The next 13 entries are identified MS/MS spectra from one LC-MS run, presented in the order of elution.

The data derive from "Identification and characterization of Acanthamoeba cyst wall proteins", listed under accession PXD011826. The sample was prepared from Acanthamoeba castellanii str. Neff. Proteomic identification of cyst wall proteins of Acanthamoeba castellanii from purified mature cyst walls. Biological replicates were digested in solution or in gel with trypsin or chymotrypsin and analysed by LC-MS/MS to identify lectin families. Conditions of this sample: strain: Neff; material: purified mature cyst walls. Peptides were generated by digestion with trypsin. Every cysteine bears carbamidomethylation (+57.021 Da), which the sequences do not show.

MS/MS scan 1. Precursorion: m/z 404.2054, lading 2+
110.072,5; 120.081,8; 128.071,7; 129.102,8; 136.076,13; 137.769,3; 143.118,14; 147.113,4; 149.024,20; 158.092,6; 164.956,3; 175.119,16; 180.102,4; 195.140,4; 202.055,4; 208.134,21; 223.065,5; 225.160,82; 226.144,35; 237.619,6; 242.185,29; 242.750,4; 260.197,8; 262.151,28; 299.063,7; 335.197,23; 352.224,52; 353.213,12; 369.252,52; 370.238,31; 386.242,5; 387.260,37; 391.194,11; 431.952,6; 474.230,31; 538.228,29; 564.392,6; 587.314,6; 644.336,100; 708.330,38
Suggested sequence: VGLM(ox)ESR
Confidence: very high
Share of listed intensity explained: 38%
Ion assignments:
110.072,5 "?"; 120.081,8 "?"; 128.071,7 "?"; 129.102,8 "a2"; 136.076,13 "?"; 137.769,3 "?"; 143.118,14 "?"; 147.113,4 "?"; 149.024,20 "?"; 158.092,6 "y1-NH3"; 164.956,3 "?"; 175.119,16 "y1"; 180.102,4 "?"; 195.140,4 "?"; 202.055,4 "?"; 208.134,21 "?"; 223.065,5 "?"; 225.160,82 "?"; 226.144,35 "?"; 237.619,6 "?"; 242.185,29 "a3"; 242.750,4 "?"; 260.197,8 "?"; 262.151,28 "y2"; 299.063,7 "?"; 335.197,23 "?"; 352.224,52 "?"; 353.213,12 "?"; 369.252,52 "?"; 370.238,31 "?"; 386.242,5 "?"; 387.260,37 "?"; 391.194,11 "y3"; 431.952,6 "?"; 474.230,31 "y4-CH4SO"; 538.228,29 "y4"; 564.392,6 "?"; 587.314,6 "y5-CH4SO"; 644.336,100 "y6-CH4SO"; 708.330,38 "y6"

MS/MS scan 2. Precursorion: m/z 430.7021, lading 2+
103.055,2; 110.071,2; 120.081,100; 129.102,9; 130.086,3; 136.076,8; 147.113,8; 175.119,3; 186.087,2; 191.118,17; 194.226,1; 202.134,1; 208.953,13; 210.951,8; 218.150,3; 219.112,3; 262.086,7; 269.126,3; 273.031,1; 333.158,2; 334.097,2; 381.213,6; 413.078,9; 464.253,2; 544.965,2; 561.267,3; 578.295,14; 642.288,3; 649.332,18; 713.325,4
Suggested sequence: FANM(ox)YAK
Confidence: very high
Share of listed intensity explained: 81%
Ion assignments:
103.055,2 "?"; 110.071,2 "?"; 120.081,100 "imm F"; 129.102,9 "y1-H2O"; 130.086,3 "y1-NH3"; 136.076,8 "imm Y"; 147.113,8 "y1"; 175.119,3 "?"; 186.087,2 "internal-AN"; 191.118,17 "a2"; 194.226,1 "?"; 202.134,1 "?"; 208.953,13 "?"; 210.951,8 "?"; 218.150,3 "y2"; 219.112,3 "b2"; 262.086,7 "internal-NM(ox)"; 269.126,3 "?"; 273.031,1 "?"; 333.158,2 "b3"; 334.097,2 "?"; 381.213,6 "y3"; 413.078,9 "?"; 464.253,2 "y4-CH4SO"; 544.965,2 "?"; 561.267,3 "?"; 578.295,14 "y5-CH4SO"; 642.288,3 "y5"; 649.332,18 "y6-CH4SO"; 713.325,4 "y6"

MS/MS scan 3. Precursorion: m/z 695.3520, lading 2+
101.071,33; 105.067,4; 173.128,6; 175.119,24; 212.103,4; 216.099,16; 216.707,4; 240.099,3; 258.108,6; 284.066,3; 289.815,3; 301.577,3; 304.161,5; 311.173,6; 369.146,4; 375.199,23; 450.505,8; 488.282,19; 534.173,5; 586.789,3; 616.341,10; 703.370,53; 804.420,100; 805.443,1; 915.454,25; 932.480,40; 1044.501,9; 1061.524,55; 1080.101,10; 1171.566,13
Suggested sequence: LSQEQTSQLAER
Confidence: very high
Share of listed intensity explained: 90%
Ion assignments:
101.071,33 "imm Q"; 105.067,4 "?"; 173.128,6 "a2"; 175.119,24 "y1"; 212.103,4 "?"; 216.099,16 "internal-SQ"; 216.707,4 "?"; 240.099,3 "internal-QE-H2O"; 258.108,6 "internal-QE"; 284.066,3 "?"; 289.815,3 "?"; 301.577,3 "?"; 304.161,5 "y2"; 311.173,6 "b3-H2O"; 369.146,4 "?"; 375.199,23 "y3"; 450.505,8 "?"; 488.282,19 "y4"; 534.173,5 "?"; 586.789,3 "?"; 616.341,10 "y5"; 703.370,53 "y6"; 804.420,100 "y7"; 805.443,1 "?"; 915.454,25 "y8-NH3"; 932.480,40 "y8"; 1044.501,9 "y9-NH3"; 1061.524,55 "y9"; 1080.101,10 "?"; 1171.566,13 "y10-H2O"

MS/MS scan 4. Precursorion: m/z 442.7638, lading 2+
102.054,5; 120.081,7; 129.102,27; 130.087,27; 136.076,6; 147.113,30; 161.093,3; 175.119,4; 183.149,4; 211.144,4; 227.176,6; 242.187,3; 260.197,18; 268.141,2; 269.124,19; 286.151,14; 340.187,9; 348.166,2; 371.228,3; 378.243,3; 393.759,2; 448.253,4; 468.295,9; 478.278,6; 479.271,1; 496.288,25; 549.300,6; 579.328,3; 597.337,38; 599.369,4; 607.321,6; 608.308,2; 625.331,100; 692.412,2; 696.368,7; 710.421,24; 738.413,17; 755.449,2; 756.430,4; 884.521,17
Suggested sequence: ERPLELK
Confidence: very high
Share of listed intensity explained: 87%
Ion assignments:
102.054,5 "a1"; 120.081,7 "?"; 129.102,27 "y1-H2O"; 130.087,27 "y1-NH3"; 136.076,6 "?"; 147.113,30 "y1"; 161.093,3 "?"; 175.119,4 "?"; 183.149,4 "internal-PL-CO"; 211.144,4 "internal-PL"; 227.176,6 "?"; 242.187,3 "y2-H2O"; 260.197,18 "y2"; 268.141,2 "b2-H2O"; 269.124,19 "b2-NH3"; 286.151,14 "b2"; 340.187,9 "internal-PLE"; 348.166,2 "?"; 371.228,3 "y3-H2O"; 378.243,3 "y6(2+)"; 393.759,2 "?"; 448.253,4 "?"; 468.295,9 "a4"; 478.278,6 "b4-H2O"; 479.271,1 "?"; 496.288,25 "b4"; 549.300,6 "?"; 579.328,3 "?"; 597.337,38 "a5"; 599.369,4 "?"; 607.321,6 "b5-H2O"; 608.308,2 "b5-NH3"; 625.331,100 "b5"; 692.412,2 "?"; 696.368,7 "?"; 710.421,24 "a6"; 738.413,17 "b6"; 755.449,2 "?"; 756.430,4 "?"; 884.521,17 "p"

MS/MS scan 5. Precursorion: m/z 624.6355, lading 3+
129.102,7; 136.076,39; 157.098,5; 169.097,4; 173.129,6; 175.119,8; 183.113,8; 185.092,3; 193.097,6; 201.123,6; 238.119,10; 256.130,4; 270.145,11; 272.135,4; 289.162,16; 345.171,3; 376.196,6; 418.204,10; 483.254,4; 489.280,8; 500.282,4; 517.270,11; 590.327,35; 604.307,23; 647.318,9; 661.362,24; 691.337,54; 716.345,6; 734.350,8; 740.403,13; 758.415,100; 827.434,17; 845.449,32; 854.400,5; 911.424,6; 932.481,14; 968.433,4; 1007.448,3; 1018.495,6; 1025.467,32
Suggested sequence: KSVANM(ox)SLGGGYSSVENR
Confidence: very high
Share of listed intensity explained: 47%
Ion assignments:
129.102,7 "?"; 136.076,39 "imm Y"; 157.098,5 "?"; 169.097,4 "?"; 173.129,6 "internal-SL-CO"; 175.119,8 "y1"; 183.113,8 "internal-SL-H2O"; 185.092,3 "?"; 193.097,6 "?"; 201.123,6 "internal-SL"; 238.119,10 "?"; 256.130,4 "?"; 270.145,11 "?"; 272.135,4 "y2-NH3"; 289.162,16 "y2"; 345.171,3 "?"; 376.196,6 "?"; 418.204,10 "y3"; 483.254,4 "b5-NH3"; 489.280,8 "?"; 500.282,4 "b5"; 517.270,11 "y4"; 590.327,35 "?"; 604.307,23 "y5"; 647.318,9 "b6"; 661.362,24 "?"; 691.337,54 "y6"; 716.345,6 "b7-H2O"; 734.350,8 "b7"; 740.403,13 "?"; 758.415,100 "?"; 827.434,17 "?"; 845.449,32 "?"; 854.400,5 "y7"; 911.424,6 "y8"; 932.481,14 "?"; 968.433,4 "y9"; 1007.448,3 "y10-H2O"; 1018.495,6 "b11"; 1025.467,32 "y10"

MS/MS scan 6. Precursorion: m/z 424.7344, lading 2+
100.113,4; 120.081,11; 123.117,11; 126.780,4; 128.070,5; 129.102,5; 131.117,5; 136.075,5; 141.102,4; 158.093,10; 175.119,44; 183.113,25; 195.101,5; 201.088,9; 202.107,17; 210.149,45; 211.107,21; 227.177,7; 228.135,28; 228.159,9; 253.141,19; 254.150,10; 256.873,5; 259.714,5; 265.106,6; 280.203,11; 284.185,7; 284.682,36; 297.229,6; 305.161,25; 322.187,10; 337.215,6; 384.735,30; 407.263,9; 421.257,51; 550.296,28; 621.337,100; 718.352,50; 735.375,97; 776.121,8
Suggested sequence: LNAEVFR
Confidence: very high
Share of listed intensity explained: 61%
Ion assignments:
100.113,4 "?"; 120.081,11 "imm F"; 123.117,11 "?"; 126.780,4 "?"; 128.070,5 "?"; 129.102,5 "?"; 131.117,5 "?"; 136.075,5 "?"; 141.102,4 "?"; 158.093,10 "y1-NH3"; 175.119,44 "y1"; 183.113,25 "?"; 195.101,5 "?"; 201.088,9 "internal-AE"; 202.107,17 "?"; 210.149,45 "?"; 211.107,21 "b2-NH3"; 227.177,7 "?"; 228.135,28 "b2"; 228.159,9 "?"; 253.141,19 "?"; 254.150,10 "?"; 256.873,5 "?"; 259.714,5 "?"; 265.106,6 "?"; 280.203,11 "?"; 284.185,7 "?"; 284.682,36 "?"; 297.229,6 "?"; 305.161,25 "y2-NH3"; 322.187,10 "y2"; 337.215,6 "?"; 384.735,30 "?"; 407.263,9 "?"; 421.257,51 "y3"; 550.296,28 "y4"; 621.337,100 "y5"; 718.352,50 "y6-NH3"; 735.375,97 "y6"; 776.121,8 "?"

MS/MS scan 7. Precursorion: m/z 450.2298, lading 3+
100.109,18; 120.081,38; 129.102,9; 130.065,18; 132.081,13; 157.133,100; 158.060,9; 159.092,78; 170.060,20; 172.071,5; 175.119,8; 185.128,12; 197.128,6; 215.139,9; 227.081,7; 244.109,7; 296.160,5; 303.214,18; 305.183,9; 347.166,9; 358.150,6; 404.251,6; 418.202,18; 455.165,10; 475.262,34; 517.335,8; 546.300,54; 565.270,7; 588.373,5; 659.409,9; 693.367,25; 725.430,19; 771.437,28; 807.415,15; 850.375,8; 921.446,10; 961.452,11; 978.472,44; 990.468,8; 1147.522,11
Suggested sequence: AIWGNNFAGDRK
Confidence: very high
Share of listed intensity explained: 65%
Ion assignments:
100.109,18 "?"; 120.081,38 "imm F"; 129.102,9 "y1-H2O"; 130.065,18 "?"; 132.081,13 "?"; 157.133,100 "a2"; 158.060,9 "?"; 159.092,78 "imm W"; 170.060,20 "?"; 172.071,5 "internal-GN"; 175.119,8 "?"; 185.128,12 "b2"; 197.128,6 "?"; 215.139,9 "?"; 227.081,7 "?"; 244.109,7 "internal-WG"; 296.160,5 "?"; 303.214,18 "y2"; 305.183,9 "?"; 347.166,9 "?"; 358.150,6 "internal-WGN"; 404.251,6 "?"; 418.202,18 "?"; 455.165,10 "?"; 475.262,34 "y4"; 517.335,8 "?"; 546.300,54 "y5"; 565.270,7 "?"; 588.373,5 "?"; 659.409,9 "?"; 693.367,25 "y6"; 725.430,19 "?"; 771.437,28 "?"; 807.415,15 "y7"; 850.375,8 "?"; 921.446,10 "y8"; 961.452,11 "y9-NH3"; 978.472,44 "y9"; 990.468,8 "?"; 1147.522,11 "y10-NH3"

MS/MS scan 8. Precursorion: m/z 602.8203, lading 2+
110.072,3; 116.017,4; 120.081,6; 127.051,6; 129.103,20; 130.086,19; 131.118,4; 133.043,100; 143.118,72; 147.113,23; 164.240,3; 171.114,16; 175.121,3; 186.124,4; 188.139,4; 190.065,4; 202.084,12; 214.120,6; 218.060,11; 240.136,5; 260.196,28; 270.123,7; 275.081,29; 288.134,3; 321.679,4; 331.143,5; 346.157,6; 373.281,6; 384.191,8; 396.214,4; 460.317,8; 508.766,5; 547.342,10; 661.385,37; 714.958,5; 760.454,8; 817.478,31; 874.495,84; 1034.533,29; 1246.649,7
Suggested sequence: GLCGGVNSSIIK
Confidence: very high
Share of listed intensity explained: 87%
Ion assignments:
110.072,3 "?"; 116.017,4 "?"; 120.081,6 "?"; 127.051,6 "?"; 129.103,20 "y1-H2O"; 130.086,19 "y1-NH3"; 131.118,4 "?"; 133.043,100 "imm C(cam)"; 143.118,72 "a2"; 147.113,23 "y1"; 164.240,3 "?"; 171.114,16 "b2"; 175.121,3 "?"; 186.124,4 "internal-VN-CO"; 188.139,4 "?"; 190.065,4 "internal-CG-CO"; 202.084,12 "internal-NS"; 214.120,6 "internal-VN"; 218.060,11 "internal-CG"; 240.136,5 "?"; 260.196,28 "y2"; 270.123,7 "?"; 275.081,29 "internal-CGG"; 288.134,3 "?"; 321.679,4 "?"; 331.143,5 "b3"; 346.157,6 "?"; 373.281,6 "y3"; 384.191,8 "?"; 396.214,4 "?"; 460.317,8 "y4"; 508.766,5 "y10-H2O(2+)"; 547.342,10 "y5"; 661.385,37 "y6"; 714.958,5 "?"; 760.454,8 "y7"; 817.478,31 "y8"; 874.495,84 "y9"; 1034.533,29 "y10"; 1246.649,7 "?"

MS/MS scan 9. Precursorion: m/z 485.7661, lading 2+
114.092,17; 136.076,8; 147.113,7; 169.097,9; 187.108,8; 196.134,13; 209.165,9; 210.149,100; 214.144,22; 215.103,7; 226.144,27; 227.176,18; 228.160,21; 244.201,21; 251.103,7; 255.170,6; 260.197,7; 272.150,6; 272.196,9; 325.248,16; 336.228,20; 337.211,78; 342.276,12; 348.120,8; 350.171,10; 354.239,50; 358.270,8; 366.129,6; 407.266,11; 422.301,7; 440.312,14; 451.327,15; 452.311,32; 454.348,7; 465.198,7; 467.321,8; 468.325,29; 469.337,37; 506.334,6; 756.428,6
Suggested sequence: VDSYVFLK
Confidence: high
Share of listed intensity explained: 9%
Ion assignments:
114.092,17 "?"; 136.076,8 "imm Y"; 147.113,7 "y1"; 169.097,9 "?"; 187.108,8 "a2"; 196.134,13 "?"; 209.165,9 "?"; 210.149,100 "?"; 214.144,22 "?"; 215.103,7 "b2"; 226.144,27 "?"; 227.176,18 "?"; 228.160,21 "?"; 244.201,21 "?"; 251.103,7 "?"; 255.170,6 "?"; 260.197,7 "y2"; 272.150,6 "?"; 272.196,9 "?"; 325.248,16 "?"; 336.228,20 "?"; 337.211,78 "?"; 342.276,12 "?"; 348.120,8 "?"; 350.171,10 "?"; 354.239,50 "?"; 358.270,8 "?"; 366.129,6 "?"; 407.266,11 "y3"; 422.301,7 "?"; 440.312,14 "?"; 451.327,15 "?"; 452.311,32 "?"; 454.348,7 "?"; 465.198,7 "b4"; 467.321,8 "?"; 468.325,29 "?"; 469.337,37 "?"; 506.334,6 "y4"; 756.428,6 "y6"

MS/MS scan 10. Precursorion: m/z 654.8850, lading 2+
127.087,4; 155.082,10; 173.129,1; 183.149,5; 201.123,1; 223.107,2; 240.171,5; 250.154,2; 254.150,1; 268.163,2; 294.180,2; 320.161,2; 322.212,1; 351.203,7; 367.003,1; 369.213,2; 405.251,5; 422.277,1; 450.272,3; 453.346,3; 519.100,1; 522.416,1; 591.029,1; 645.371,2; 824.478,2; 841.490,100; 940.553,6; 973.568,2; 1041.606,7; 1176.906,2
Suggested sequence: GPITVPVGAATLGR
Confidence: high
Share of listed intensity explained: 82%
Ion assignments:
127.087,4 "a2"; 155.082,10 "b2"; 173.129,1 "internal-TV-CO"; 183.149,5 "?"; 201.123,1 "internal-TV"; 223.107,2 "?"; 240.171,5 "a3"; 250.154,2 "b3-H2O"; 254.150,1 "internal-PVG"; 268.163,2 "b3"; 294.180,2 "?"; 320.161,2 "?"; 322.212,1 "?"; 351.203,7 "b4-H2O"; 367.003,1 "?"; 369.213,2 "b4"; 405.251,5 "?"; 422.277,1 "?"; 450.272,3 "b5-H2O"; 453.346,3 "?"; 519.100,1 "?"; 522.416,1 "?"; 591.029,1 "?"; 645.371,2 "y7"; 824.478,2 "?"; 841.490,100 "y9"; 940.553,6 "y10"; 973.568,2 "?"; 1041.606,7 "y11"; 1176.906,2 "?"

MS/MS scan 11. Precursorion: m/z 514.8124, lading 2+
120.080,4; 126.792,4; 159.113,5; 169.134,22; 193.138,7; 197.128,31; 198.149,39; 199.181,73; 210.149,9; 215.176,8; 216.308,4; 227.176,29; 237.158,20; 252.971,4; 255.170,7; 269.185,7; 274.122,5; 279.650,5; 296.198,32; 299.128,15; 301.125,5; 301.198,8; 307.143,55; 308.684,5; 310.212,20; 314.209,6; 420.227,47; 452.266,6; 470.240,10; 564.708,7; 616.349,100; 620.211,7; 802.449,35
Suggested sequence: ILSVPVLCK
Confidence: very high
Share of listed intensity explained: 72%
Ion assignments:
120.080,4 "?"; 126.792,4 "?"; 159.113,5 "?"; 169.134,22 "internal-VP-CO"; 193.138,7 "?"; 197.128,31 "internal-VP"; 198.149,39 "?"; 199.181,73 "a2"; 210.149,9 "?"; 215.176,8 "?"; 216.308,4 "?"; 227.176,29 "b2"; 237.158,20 "?"; 252.971,4 "?"; 255.170,7 "?"; 269.185,7 "?"; 274.122,5 "internal-LC"; 279.650,5 "?"; 296.198,32 "b3-H2O"; 299.128,15 "?"; 301.125,5 "?"; 301.198,8 "?"; 307.143,55 "y2"; 308.684,5 "?"; 310.212,20 "internal-PVL"; 314.209,6 "b3"; 420.227,47 "y3"; 452.266,6 "?"; 470.240,10 "internal-PVLC"; 564.708,7 "?"; 616.349,100 "y5"; 620.211,7 "?"; 802.449,35 "y7"

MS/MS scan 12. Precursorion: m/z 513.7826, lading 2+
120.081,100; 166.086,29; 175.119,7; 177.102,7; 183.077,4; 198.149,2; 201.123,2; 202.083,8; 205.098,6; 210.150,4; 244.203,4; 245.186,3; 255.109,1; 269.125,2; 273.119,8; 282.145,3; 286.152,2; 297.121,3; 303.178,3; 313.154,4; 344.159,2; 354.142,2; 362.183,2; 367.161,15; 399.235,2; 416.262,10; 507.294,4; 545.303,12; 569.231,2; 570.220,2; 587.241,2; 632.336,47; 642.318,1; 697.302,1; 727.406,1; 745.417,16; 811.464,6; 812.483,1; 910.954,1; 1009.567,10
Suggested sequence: (pyro)-QAVLSELQR
Confidence: very high
Share of listed intensity explained: 31%
Ion assignments:
120.081,100 "?"; 166.086,29 "?"; 175.119,7 "y1"; 177.102,7 "?"; 183.077,4 "b2"; 198.149,2 "?"; 201.123,2 "?"; 202.083,8 "?"; 205.098,6 "?"; 210.150,4 "?"; 244.203,4 "?"; 245.186,3 "?"; 255.109,1 "?"; 269.125,2 "?"; 273.119,8 "?"; 282.145,3 "b3"; 286.152,2 "y2-NH3"; 297.121,3 "?"; 303.178,3 "y2"; 313.154,4 "?"; 344.159,2 "?"; 354.142,2 "?"; 362.183,2 "?"; 367.161,15 "?"; 399.235,2 "y3-NH3"; 416.262,10 "y3"; 507.294,4 "?"; 545.303,12 "y4"; 569.231,2 "?"; 570.220,2 "?"; 587.241,2 "?"; 632.336,47 "y5"; 642.318,1 "?"; 697.302,1 "?"; 727.406,1 "y6-H2O"; 745.417,16 "y6"; 811.464,6 "?"; 812.483,1 "?"; 910.954,1 "?"; 1009.567,10 "?"

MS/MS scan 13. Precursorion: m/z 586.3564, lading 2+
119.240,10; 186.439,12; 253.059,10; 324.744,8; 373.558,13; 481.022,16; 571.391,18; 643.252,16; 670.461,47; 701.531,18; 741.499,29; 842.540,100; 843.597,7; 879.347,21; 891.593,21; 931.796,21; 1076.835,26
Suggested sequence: DTITAVVLALR
Confidence: high
Share of listed intensity explained: 49%
Ion assignments:
119.240,10 "?"; 186.439,12 "?"; 253.059,10 "?"; 324.744,8 "?"; 373.558,13 "?"; 481.022,16 "?"; 571.391,18 "y5"; 643.252,16 "?"; 670.461,47 "y6"; 701.531,18 "?"; 741.499,29 "y7"; 842.540,100 "y8"; 843.597,7 "?"; 879.347,21 "?"; 891.593,21 "?"; 931.796,21 "?"; 1076.835,26 "?"